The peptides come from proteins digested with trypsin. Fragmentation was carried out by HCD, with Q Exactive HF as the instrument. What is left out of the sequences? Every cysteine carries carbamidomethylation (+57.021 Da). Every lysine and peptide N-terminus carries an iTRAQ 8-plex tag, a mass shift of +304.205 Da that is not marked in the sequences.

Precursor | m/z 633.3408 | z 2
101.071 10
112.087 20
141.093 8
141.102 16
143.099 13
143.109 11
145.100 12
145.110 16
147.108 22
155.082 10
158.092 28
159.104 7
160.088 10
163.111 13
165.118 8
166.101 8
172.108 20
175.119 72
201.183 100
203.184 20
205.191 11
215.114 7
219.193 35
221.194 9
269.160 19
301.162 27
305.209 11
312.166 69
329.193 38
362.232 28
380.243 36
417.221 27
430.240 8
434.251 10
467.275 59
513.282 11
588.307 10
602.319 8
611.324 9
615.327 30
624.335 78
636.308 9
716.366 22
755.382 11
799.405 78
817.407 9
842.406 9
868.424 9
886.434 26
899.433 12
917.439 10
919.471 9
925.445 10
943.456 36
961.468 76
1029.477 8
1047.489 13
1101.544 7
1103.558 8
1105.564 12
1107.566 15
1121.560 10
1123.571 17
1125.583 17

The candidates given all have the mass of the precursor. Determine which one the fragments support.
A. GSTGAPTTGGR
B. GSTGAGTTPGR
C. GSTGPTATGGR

B. The b and y ion matches total 5 for A, 7 for B and 4 for C.

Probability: 99%
Assignments:
- 112.087: imm R-NH3
- 158.092: y1-NH3
- 175.119: y1
- 215.114: y2-NH3
- 305.209: intact tag
- 312.166: y3-NH3
- 329.193: y3
- 362.232: b1
- 430.240: y4
- 513.282: y5-H2O
- 588.307: y6
- 624.335: p-H2O^2+
- 716.366: y8
- 799.405: y9-H2O
- 817.407: y9
- 886.434: y10-H2O
- 919.471: b8-H2O